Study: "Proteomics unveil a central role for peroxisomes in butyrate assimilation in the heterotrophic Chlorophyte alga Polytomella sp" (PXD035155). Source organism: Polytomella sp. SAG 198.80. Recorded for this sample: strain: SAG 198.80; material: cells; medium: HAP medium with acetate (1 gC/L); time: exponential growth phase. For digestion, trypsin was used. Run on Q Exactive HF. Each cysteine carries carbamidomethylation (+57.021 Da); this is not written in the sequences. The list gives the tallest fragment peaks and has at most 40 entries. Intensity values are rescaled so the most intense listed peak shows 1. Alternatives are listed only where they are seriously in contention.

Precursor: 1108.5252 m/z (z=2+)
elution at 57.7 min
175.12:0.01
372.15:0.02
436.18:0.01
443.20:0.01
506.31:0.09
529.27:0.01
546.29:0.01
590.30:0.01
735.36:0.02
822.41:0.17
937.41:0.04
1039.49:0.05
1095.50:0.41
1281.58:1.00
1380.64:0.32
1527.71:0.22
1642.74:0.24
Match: AFGQGLDFVWGTDSNDFALR
Est. probability: 90%
Other contenders: none close
Monoisotopic mass: 2215.0334 Da
Precursor error: +1.1 ppm
Cleavages seen: 8 of 19
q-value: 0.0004
Neutral mass: 2215.036 Da
Order taken from the database: A1-L6, G11-D13, S14-D16, F17-L19
Peaks accounted for:
175.12,y1 +R
506.31,y4 +FAL
822.41,y7 +SND
1095.50,y10 +GTD
1281.58,y11 +W
1380.64,y12 +V
1527.71,y13 +F
1642.74,y14 +D
443.20,b5-H2O